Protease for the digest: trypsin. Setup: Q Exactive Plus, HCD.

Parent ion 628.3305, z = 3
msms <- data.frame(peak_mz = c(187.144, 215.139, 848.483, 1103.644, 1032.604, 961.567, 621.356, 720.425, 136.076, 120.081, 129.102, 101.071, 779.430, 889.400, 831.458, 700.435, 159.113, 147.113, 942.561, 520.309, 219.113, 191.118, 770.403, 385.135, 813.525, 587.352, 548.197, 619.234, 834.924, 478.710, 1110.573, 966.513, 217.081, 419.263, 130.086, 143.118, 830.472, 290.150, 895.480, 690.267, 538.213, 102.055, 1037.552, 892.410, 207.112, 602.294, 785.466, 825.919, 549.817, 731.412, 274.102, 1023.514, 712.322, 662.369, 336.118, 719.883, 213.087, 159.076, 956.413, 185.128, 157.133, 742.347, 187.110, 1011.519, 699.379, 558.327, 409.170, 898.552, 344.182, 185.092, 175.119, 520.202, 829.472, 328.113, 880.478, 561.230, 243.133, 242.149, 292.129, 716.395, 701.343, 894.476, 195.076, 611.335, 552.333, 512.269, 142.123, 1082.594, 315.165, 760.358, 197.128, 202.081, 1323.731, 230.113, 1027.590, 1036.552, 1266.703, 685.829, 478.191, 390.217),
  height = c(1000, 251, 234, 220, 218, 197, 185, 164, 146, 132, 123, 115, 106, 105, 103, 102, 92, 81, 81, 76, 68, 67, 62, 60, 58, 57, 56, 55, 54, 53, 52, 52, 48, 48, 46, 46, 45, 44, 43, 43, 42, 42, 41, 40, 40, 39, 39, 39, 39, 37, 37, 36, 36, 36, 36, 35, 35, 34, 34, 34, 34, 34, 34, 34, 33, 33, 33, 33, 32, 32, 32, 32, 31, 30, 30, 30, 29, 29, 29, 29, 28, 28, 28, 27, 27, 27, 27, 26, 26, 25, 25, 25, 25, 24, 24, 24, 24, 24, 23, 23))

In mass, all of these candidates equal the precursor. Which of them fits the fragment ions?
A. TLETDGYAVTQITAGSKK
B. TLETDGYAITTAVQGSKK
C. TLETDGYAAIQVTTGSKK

Chosen: C (TLETDGYAAIQVTTGSKK).

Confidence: firm, 99%
Fragment assignments: immonium Q = 101.071, immonium E = 102.055, y(1)-H2O = 129.102, y(1)-NH3 = 130.086, immonium Y = 136.076, y(1) = 147.113, internal-AI-CO = 157.133, internal-TG = 159.076, internal-AI = 185.128, a(2) = 187.144, b(2)-H2O = 197.128, b(2) = 215.139, internal-TD = 217.081, internal-IQ = 242.149, internal-LE = 243.133, internal-TDG = 274.102, internal-GYA = 292.129, internal-DGY = 336.118, b(3) = 344.182, y(4) = 419.263, y(5) = 520.309, y(6) = 621.356, y(13)^2 = 662.369, y(14)^2 = 719.883, y(7) = 720.425, y(15)^2 = 770.403, y(16)-H2O^2 = 825.919, y(8)-H2O = 830.472, y(8)-NH3 = 831.458, y(16)^2 = 834.924, y(8) = 848.483, y(9) = 961.567, y(10) = 1032.604, y(11) = 1103.644, y(12) = 1266.703, y(13) = 1323.731